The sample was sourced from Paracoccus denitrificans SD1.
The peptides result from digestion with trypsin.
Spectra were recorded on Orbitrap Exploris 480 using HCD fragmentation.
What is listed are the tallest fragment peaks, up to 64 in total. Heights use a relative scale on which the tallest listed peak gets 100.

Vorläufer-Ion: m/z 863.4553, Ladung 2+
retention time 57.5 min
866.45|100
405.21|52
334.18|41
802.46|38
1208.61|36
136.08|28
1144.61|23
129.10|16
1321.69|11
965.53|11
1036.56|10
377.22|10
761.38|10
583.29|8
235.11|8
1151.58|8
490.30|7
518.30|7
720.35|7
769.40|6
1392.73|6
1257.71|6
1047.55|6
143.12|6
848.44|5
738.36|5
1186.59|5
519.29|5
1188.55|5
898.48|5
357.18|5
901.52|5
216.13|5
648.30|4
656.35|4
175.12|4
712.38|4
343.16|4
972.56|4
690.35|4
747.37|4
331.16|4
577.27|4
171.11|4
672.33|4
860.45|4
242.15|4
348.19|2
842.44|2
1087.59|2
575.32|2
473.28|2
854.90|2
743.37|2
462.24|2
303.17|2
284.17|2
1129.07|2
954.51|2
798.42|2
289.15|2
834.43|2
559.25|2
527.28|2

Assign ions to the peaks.
y2+ at 284.17, y6+ at 712.38, y7+ at 769.40, y8+ at 866.45, y9+ at 965.53, y10+ at 1036.56, y11+ at 1151.58, y12+ at 1208.61, y13+ at 1321.69, y14+ at 1392.73, b2+ at 171.11, b3+ at 334.18, b4+ at 405.21, b5+ at 518.30, b6+ at 575.32, b7+ at 690.35, b8+ at 761.38, b9+ at 860.45, y1-H2O+ at 129.10, y8-CH4SO+ at 802.46, y10-CH4SO+ at 972.56, y11-CH4SO+ at 1087.59, y12-CH4SO+ at 1144.61, b7-H2O+ at 672.33, b8-H2O+ at 743.37, b9-H2O+ at 842.44, a2+ at 143.12, a4+ at 377.22, a5+ at 490.30, internal-YA at 235.11, internal-AIG at 242.15, internal-GDAV at 343.16, internal-IYA at 348.19, internal-AIGD at 357.18, internal-PGPM[+15.9949]LA at 583.29, imm. Y at 136.08

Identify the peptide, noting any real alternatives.
- GIYAIGDAVPGPM[+15.9949]LAHK: near certain